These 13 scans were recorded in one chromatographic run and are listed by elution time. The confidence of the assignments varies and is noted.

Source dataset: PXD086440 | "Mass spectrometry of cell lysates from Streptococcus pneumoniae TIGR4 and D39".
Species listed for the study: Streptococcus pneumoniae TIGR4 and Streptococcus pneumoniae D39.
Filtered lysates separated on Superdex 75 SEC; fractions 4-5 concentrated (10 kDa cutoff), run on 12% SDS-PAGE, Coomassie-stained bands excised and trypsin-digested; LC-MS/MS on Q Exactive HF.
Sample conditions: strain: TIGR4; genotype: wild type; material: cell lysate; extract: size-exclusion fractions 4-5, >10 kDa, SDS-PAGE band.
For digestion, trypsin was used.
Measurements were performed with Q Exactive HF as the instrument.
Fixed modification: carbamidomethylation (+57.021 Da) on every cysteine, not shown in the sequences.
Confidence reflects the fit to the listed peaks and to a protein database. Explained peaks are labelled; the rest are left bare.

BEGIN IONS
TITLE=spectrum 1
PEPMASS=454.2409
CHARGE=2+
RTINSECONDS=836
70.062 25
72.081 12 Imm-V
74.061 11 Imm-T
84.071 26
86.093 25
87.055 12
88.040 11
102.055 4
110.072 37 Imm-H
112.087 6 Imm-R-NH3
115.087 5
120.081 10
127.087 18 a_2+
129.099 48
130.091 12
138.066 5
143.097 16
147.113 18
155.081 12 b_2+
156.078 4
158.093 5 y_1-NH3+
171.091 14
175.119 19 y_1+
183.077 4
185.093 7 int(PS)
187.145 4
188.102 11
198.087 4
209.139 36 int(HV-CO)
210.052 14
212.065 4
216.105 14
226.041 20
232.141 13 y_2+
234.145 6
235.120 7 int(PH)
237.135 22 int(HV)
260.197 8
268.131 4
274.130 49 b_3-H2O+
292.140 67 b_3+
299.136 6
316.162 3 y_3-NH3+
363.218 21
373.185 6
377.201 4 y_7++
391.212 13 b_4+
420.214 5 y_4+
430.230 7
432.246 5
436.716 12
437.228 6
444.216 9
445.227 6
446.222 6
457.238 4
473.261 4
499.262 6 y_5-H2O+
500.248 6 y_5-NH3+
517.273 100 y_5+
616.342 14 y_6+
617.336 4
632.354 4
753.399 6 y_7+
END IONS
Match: GPHVPSTGR
Chance of being right: 0.99
Also possible: none
Calculated monoisotopic mass: 906.4672 Da
Intensity explained: 53%
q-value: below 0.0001
Observed mass: 906.467 Da
Residues whose order the peaks leave open: G1-P2, S6-T7

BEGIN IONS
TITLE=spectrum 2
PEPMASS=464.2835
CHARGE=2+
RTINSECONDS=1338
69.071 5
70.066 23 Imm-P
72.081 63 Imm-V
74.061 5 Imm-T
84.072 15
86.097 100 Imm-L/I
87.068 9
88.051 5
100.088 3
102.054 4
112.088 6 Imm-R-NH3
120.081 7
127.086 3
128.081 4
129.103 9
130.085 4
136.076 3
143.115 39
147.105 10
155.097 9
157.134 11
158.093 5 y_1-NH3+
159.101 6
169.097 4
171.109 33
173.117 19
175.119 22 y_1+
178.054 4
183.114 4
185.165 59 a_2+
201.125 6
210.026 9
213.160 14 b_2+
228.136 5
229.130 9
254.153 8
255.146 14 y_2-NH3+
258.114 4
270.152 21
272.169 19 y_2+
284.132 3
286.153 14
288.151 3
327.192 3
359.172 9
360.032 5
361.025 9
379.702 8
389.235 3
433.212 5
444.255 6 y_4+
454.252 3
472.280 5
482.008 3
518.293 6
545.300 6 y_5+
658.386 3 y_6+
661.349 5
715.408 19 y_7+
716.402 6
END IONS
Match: IVGLTATPR
Chance of being right: 0.99
Also possible: none
Calculated monoisotopic mass: 926.5549 Da
Intensity explained: 50%
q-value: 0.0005
Observed mass: 926.552 Da
Residues whose order the peaks leave open: I1-V2, A6-T7

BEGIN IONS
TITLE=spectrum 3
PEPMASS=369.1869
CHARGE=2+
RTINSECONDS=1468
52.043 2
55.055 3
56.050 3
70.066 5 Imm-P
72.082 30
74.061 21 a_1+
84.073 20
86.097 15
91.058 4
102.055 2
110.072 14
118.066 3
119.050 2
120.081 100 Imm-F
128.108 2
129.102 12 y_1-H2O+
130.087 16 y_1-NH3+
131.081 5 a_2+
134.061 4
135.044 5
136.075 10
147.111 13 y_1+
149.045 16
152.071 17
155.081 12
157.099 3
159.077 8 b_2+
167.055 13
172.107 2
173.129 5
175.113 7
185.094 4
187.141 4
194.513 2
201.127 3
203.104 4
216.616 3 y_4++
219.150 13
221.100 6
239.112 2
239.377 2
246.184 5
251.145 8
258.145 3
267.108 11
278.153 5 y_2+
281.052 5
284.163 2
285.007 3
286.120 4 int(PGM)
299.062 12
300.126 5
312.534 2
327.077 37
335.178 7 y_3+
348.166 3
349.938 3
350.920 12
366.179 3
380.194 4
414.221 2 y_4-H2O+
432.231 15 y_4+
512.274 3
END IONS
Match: TGFPGMK
Chance of being right: 0.99
Also possible: none
Calculated monoisotopic mass: 736.3578 Da
Intensity explained: 38%
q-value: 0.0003
Observed mass: 736.359 Da
Residues whose order the peaks leave open: T1-G2

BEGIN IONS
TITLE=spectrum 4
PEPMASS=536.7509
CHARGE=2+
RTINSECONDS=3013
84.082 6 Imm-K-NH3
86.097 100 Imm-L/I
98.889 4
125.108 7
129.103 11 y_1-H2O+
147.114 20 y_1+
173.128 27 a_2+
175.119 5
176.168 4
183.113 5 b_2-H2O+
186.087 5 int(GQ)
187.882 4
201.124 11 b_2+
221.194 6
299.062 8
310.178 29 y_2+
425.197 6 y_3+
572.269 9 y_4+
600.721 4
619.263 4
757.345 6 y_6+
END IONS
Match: LSDGQFDYK
Chance of being right: 0.99
Also possible: none
Calculated monoisotopic mass: 1071.4873 Da
Intensity explained: 84%
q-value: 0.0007
Observed mass: 1071.487 Da
Residues whose order the peaks leave open: L1-S2, G4-Q5

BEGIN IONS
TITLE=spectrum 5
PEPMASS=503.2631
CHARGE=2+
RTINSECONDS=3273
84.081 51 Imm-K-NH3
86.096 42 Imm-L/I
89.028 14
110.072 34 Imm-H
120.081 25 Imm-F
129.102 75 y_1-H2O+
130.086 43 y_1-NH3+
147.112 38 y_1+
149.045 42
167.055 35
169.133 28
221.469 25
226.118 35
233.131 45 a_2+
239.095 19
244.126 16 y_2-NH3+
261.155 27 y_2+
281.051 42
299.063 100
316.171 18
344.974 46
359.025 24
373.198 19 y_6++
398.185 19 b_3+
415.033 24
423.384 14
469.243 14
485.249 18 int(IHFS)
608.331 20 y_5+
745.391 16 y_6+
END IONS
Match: M(+15.99)IHFSINK
Chance of being right: 0.99
Also possible: none
Calculated monoisotopic mass: 1004.5113 Da
Intensity explained: 51%
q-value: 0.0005
Observed mass: 1004.512 Da
Residues whose order the peaks leave open: M1-I2, F4-I6

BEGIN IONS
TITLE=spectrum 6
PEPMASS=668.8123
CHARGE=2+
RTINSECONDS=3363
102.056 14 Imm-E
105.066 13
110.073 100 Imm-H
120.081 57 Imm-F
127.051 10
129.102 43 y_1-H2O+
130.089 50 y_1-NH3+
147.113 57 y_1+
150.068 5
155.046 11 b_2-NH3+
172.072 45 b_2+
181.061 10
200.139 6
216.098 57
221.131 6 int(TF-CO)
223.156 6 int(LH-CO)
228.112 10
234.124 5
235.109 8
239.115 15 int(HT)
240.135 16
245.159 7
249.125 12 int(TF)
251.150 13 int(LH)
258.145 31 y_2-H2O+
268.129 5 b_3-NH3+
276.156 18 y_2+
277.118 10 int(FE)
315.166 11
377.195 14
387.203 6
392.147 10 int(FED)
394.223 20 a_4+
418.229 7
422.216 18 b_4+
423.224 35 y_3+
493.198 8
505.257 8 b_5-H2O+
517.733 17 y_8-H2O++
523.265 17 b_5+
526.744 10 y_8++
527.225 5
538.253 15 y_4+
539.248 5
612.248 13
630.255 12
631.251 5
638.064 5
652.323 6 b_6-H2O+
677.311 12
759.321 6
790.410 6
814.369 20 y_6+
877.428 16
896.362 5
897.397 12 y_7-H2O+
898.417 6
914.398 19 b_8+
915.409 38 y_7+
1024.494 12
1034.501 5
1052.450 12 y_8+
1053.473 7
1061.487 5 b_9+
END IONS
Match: GNLHTFEDFEK
Chance of being right: 0.99
Also possible: none
Calculated monoisotopic mass: 1335.6095 Da
Intensity explained: 71%
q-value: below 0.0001
Observed mass: 1335.610 Da
Residues whose order the peaks leave open: G1-N2, F6-E7

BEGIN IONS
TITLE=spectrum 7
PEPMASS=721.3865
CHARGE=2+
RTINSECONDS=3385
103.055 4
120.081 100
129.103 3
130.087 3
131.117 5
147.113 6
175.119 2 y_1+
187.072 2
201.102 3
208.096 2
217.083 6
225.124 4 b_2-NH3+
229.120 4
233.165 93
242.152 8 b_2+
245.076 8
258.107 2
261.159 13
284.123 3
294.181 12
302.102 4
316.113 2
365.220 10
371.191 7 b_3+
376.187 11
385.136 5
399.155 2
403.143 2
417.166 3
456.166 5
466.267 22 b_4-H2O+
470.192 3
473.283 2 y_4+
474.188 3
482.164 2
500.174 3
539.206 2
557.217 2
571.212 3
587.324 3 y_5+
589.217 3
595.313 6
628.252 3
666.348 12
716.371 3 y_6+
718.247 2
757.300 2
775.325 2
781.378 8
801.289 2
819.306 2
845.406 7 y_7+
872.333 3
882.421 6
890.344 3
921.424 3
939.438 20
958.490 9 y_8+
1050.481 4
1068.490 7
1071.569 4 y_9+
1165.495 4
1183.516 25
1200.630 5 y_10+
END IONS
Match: LQEIIEENGQLR
Chance of being right: 0.90
Also possible: none
Calculated monoisotopic mass: 1440.7573 Da
Intensity explained: 14%
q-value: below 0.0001
Observed mass: 1440.758 Da
Residues whose order the peaks leave open: L1-Q2, G9-L11
Probably mixed in: FIDEGTDAETAFK (2+, m/z 722.34): 147.113 (y_1+); 261.159 (b_2+); 294.181 (y_2+); 365.220 (y_3+); 376.187 (b_3+); 666.348 (y_6+); 882.421 (y_8+); 939.438 (y_9+); 1183.516 (y_11+)

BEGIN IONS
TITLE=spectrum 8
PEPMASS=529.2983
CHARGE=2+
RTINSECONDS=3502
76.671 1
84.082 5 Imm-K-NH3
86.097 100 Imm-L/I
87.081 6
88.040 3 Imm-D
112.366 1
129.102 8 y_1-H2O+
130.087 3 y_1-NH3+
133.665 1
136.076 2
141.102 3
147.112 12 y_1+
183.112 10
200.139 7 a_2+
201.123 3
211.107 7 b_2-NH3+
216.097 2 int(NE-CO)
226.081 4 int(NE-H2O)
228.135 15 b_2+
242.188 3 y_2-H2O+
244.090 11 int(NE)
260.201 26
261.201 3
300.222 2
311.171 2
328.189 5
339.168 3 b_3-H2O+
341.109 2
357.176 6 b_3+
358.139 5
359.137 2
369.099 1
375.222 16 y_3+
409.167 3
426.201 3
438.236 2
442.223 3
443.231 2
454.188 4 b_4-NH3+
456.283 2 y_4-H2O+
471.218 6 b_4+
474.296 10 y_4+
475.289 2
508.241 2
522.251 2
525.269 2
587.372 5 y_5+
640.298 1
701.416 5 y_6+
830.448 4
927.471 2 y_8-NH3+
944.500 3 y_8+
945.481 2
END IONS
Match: INENLVDLK
Chance of being right: 0.99
Also possible: none
Calculated monoisotopic mass: 1056.5815 Da
Intensity explained: 70%
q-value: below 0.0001
Observed mass: 1056.582 Da
Residues whose order the peaks leave open: D7-L8

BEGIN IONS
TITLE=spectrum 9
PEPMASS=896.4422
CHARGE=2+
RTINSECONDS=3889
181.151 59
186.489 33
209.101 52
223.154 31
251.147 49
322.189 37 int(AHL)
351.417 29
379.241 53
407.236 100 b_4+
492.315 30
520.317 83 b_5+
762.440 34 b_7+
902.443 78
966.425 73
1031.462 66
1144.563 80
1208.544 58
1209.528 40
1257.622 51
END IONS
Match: VVAHLIEPFM(+15.99)M(+15.99)ETSR
Chance of being right: 0.60
Also possible: none
Observed mass: 1790.870 Da

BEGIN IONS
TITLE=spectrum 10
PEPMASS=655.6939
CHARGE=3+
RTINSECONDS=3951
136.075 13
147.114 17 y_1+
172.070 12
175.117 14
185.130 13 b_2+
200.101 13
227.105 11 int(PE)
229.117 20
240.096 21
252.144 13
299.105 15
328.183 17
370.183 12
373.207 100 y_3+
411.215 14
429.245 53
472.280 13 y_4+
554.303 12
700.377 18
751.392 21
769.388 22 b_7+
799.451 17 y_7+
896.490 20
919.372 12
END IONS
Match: LAEQAQQVQAVVEVVPEK
Chance of being right: 0.90
Also possible: none
Calculated monoisotopic mass: 1964.0579 Da
Intensity explained: 39%
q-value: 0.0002
Observed mass: 1964.060 Da
Residues whose order the peaks leave open: L1-A2, E3-Q7, V8-V11, V12-V14, P16-E17

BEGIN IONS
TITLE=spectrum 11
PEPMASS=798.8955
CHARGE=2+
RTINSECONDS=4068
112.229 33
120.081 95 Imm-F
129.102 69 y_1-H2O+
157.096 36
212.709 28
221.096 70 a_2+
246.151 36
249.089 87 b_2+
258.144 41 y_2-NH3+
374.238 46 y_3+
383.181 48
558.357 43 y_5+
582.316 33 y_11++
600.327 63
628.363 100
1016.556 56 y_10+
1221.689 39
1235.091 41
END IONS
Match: M(+15.99)TGAGFGGCAIALVQK
Chance of being right: 0.90
Also possible: none
Calculated monoisotopic mass: 1595.7800 Da
Intensity explained: 56%
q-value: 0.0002
Observed mass: 1595.776 Da
Residues whose order the peaks leave open: M1-T2, G3-G5, G7-I11, A12-L13, V14-K16

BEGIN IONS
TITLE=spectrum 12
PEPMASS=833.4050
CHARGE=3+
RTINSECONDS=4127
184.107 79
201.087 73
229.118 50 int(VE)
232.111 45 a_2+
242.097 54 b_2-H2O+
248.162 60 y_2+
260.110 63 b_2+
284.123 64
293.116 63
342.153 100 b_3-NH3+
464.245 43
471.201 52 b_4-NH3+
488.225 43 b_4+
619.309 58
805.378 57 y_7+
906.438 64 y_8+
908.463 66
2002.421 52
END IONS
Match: QMVEFNGLGHSAAIHTADEELTK
Chance of being right: 0.60
Also possible: none
Observed mass: 2497.193 Da

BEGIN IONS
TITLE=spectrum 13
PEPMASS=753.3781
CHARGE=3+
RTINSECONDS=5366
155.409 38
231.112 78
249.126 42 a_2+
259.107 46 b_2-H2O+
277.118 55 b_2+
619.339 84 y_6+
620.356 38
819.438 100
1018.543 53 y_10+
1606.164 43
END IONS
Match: EFESGVTTFEIAQSISNSLAK
Chance of being right: 0.60
Also possible: none
Observed mass: 2257.112 Da